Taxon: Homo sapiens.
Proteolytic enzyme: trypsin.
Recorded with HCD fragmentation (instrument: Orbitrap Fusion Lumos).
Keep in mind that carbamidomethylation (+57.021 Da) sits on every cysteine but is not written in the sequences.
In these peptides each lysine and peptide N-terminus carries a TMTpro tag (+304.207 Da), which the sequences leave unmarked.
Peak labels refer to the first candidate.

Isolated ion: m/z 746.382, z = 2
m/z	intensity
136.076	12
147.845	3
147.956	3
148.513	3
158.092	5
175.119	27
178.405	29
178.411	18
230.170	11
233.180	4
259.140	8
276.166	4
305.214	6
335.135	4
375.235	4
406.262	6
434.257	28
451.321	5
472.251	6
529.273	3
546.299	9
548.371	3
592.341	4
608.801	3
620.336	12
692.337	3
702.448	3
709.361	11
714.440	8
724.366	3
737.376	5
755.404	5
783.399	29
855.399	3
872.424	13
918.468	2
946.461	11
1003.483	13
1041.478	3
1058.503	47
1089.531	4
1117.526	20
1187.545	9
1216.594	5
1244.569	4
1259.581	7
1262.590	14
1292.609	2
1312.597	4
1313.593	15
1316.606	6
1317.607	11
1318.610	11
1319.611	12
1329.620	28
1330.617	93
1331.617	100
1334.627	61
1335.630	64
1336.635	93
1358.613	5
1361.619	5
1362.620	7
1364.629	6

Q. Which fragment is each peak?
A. [(136.076, "immonium Y"), (158.092, "y1-NH3"), (175.119, "y1"), (259.140, "y2-NH3"), (276.166, "y2"), (305.214, "tag ion"), (335.135, "YGN internal"), (375.235, "y3"), (406.262, "a1"), (434.257, "b1"), (472.251, "y4-NH3"), (529.273, "y5-NH3"), (546.299, "y5"), (592.341, "a2"), (620.336, "b2"), (692.337, "y6-NH3"), (709.361, "y6"), (737.376, "precursor-H2O^2+"), (755.404, "a3"), (783.399, "b3"), (855.399, "y7-NH3"), (872.424, "y7"), (918.468, "a4"), (946.461, "b4"), (1003.483, "b5"), (1041.478, "y8-NH3"), (1058.503, "y8"), (1089.531, "a6"), (1117.526, "b6"), (1216.594, "b7")]

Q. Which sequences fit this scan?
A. EWYYGNVTR
How sure: 99%
Competing matches: none close